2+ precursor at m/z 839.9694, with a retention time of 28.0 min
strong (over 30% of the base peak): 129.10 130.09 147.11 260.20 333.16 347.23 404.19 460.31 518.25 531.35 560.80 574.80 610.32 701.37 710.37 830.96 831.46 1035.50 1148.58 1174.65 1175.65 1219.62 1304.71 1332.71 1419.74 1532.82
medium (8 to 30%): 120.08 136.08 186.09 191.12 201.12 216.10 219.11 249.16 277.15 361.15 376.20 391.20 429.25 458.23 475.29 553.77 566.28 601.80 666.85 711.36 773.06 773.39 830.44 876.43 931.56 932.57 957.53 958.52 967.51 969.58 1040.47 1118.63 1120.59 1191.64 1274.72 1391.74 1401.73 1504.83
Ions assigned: 147.11 (y1 +K), 260.20 (y2 +L), 347.23 (y3 +S), 460.31 (y4 +I), 531.35 (y5 +A), 969.58 (y9), 277.15 (b2 +LY), 710.37 (b5 +NYR), 1035.50 (b8 +PNN), 518.25 (b8 2+), 1148.58 (b9 +I), 574.80 (b9 2+), 1219.62 (b10 +A), 610.32 (b10 2+), 1332.71 (b11 +I), 666.85 (b11 2+), 1419.74 (b12 +S), 1532.82 (b13 +L), 129.10 (y1-H2O), 130.09 (y1-NH3), 566.28 (b9-NH3 2+), 601.80 (b10-NH3 2+), 1401.73 (b12-H2O), 701.37 (b12-H2O 2+), 249.16 (a2), 1120.59 (a9), 1191.64 (a10), 1304.71 (a11), 1391.74 (a12), 1504.83 (a13), 830.96 (precursor-H2O 2+), 831.46 (precursor-NH3 2+), 201.12 (internal IS), 136.08 (imm(Y))
Candidates, best first:
1. LYNYRPNNIAISLK | very high, 99%
Monoisotopic mass: 1677.9202 Da
Precursor mass error: +2.4 ppm
Intensity explained: 69%
Bonds covered: 8 of 13
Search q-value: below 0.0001
From protein: Transcriptional regulator, LacI family (Celly_0843, F0RCY8)
Protein positions: 45-58
Order not shown by the fragments: L1-Y2, N3-R5, P6-N8
Probable second peptide in the scan: AFNAVGGEPIFVKEAK (2+, m/z 838.96): 219.11 (b2), 333.16 (b3), 404.19 (b4), 475.29 (y4), 931.56 (y8), 1174.65 (y11)

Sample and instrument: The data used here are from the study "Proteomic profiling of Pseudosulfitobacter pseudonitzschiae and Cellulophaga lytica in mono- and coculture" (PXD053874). Organisms in this study: Cellulophaga lytica and Pseudosulfitobacter pseudonitzschiae. Sample details: material: cells from agar colonies; medium: RMAR agar (1.2% agar). Proteins were digested with trypsin. Spectra were recorded on Orbitrap Exploris 480 using HCD fragmentation.